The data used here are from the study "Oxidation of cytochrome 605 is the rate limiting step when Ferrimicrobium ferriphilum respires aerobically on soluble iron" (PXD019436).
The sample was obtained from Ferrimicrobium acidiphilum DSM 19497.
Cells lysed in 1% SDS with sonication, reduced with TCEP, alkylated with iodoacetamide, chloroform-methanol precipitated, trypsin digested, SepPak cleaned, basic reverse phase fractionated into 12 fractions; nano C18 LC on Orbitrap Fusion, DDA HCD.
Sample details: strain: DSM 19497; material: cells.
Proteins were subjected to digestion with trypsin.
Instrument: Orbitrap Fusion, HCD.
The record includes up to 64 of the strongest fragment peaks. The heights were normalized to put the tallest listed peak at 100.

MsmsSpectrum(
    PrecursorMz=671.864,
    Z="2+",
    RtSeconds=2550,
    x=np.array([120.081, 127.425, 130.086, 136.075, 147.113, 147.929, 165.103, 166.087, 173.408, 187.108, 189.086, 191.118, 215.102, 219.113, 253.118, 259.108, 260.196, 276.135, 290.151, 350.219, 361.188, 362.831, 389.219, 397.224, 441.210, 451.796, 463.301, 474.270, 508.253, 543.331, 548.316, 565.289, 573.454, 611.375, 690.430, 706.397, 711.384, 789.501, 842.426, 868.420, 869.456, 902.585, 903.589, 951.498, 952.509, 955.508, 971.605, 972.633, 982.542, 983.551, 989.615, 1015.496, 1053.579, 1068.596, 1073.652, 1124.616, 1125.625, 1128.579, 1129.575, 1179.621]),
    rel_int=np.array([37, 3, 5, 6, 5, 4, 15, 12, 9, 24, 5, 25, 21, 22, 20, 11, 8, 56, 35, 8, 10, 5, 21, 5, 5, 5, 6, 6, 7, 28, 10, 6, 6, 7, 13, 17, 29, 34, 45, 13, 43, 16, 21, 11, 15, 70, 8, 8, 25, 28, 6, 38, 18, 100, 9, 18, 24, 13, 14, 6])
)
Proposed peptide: AFAALYYPWIK (prob. 0.99)
Modifications: none; Chemical formula: C70H95N13O14; Intensity explained: 33%; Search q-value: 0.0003; Source protein: Phage tail sheath protein (FEAC_28460, A0A0D8FR14); Measured neutral mass: 1341.713 Da; Peptide ends: one end was not made by the enzyme; Residues the ladder does not order: A1-F2, P8-W9
Labelled peaks:
- imm(F), 120.081
- y1-NH3, 130.086
- imm(Y), 136.075
- y1, 147.113
- a2, 191.118
- b2, 219.113
- y2, 260.196
- b3, 290.151
- b4, 361.188
- int. PWI, 397.224
- b5, 474.270
- y4, 543.331
- y5, 706.397
- y6, 869.456
- y7, 982.542
- y7 isotope, 983.551
- y8, 1053.579
- y9, 1124.616
- y9 isotope, 1125.625